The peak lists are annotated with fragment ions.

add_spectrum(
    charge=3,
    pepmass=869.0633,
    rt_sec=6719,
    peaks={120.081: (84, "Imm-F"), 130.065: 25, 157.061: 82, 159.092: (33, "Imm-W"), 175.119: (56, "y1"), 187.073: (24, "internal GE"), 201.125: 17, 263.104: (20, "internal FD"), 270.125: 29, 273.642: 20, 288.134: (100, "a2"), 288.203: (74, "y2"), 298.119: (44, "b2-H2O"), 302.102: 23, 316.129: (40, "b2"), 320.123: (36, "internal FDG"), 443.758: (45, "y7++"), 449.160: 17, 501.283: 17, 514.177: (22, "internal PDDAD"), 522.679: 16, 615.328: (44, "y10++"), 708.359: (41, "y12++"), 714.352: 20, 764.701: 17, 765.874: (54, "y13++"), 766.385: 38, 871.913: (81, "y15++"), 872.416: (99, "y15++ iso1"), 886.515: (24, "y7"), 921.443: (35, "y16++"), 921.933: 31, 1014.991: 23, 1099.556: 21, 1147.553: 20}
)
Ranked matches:
- EWFDGEVPDDADLDDERLAELR: 90%
Molecular formula: C112H165N29O43
Calculated mass: 2604.1616 Da
Precursor error: +2.5 ppm
Matched intensity: 70%
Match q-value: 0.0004
Neutral mass: 2604.168 Da

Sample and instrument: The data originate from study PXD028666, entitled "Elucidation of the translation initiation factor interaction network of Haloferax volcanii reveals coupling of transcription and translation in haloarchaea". The analysed material came from Haloferax volcanii. Nickel-chelating Sepharose affinity eluates dialyzed, trypsin digested, C18 desalted; nanoLC on 50 cm C18 column, Orbitrap Velos Pro, data-dependent CID or HCD MS/MS; Proteome Discoverer SEQUEST search. Sample details: material: cytoplasmic extract, nickel affinity eluate; extract: His6-tag co-affinity isolation, tryptic digest. Enzyme used for proteolysis: trypsin. Which instrument and fragmentation? LTQ Orbitrap Velos and HCD.